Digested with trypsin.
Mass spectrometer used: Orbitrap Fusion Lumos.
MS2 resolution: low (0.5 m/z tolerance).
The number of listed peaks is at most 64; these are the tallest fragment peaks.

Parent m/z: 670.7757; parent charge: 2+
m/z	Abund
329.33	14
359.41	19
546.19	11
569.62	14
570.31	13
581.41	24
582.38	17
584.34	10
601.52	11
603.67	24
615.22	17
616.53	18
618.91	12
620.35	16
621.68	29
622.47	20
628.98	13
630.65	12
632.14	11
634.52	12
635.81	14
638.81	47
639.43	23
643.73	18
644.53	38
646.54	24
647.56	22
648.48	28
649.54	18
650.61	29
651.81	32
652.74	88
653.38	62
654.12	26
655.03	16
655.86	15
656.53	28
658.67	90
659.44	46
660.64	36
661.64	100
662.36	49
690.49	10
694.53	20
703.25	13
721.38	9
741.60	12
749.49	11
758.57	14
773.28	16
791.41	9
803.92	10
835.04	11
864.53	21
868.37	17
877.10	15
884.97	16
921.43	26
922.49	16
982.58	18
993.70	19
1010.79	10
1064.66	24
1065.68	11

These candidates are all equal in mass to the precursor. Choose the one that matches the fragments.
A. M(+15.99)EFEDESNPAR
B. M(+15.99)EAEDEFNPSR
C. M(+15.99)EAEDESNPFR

M(+15.99)EAEDEFNPSR (B).

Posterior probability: 0.99
Labelled peaks:
* 620.35 = y5
* 749.49 = y6
* 864.53 = y7
* 1064.66 = y9
* 721.38 = b6
* 868.37 = b7
* 703.25 = b6-H2O
* 661.64 = prec-H2O(2+)
* 1065.68 = y9 M+1